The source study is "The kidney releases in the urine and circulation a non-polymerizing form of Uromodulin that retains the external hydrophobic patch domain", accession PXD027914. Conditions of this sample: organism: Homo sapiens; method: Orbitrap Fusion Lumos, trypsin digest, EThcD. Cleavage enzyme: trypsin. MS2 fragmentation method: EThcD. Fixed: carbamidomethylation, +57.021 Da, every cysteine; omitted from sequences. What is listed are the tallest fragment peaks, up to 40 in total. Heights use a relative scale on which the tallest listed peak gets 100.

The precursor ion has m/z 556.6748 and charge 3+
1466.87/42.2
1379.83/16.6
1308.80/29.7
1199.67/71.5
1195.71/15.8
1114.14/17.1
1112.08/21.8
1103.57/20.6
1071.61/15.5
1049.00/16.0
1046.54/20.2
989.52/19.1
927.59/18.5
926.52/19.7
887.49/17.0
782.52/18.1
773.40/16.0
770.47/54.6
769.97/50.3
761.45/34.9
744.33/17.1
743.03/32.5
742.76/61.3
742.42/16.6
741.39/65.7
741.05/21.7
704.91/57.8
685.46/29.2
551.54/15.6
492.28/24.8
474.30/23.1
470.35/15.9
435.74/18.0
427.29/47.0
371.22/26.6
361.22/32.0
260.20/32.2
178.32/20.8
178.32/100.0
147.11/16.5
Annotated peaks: y1 +K (147.11), y2 +I (260.20), y6 (685.46), y8 +EL (927.59), z4 (470.35), z7 +LAQ (782.52), z11 (1195.71), z12 +L (1308.80), z13 +A (1379.83), z14 +S (1466.87), b8++ (371.22), b9++ +E (435.74), b10++ +L (492.28), b14++ (704.91), b15++ +I (761.45), c4 (361.22), c5 +L (474.30), c9 (887.49), c11 +LA (1071.61), c12 +Q (1199.67), c15++ +LLI (769.97), c15++ isotope (770.47)
Best hit: KGSALNAVELAQLLIK
ID confidence: high
Precursor mass error: +2.6 ppm
Matched intensity: 55%
Cleavages seen: 11 of 15
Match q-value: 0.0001
Precursor neutral mass: 1667.003 Da
Stretches of unproven order: K1-G2, N6-V8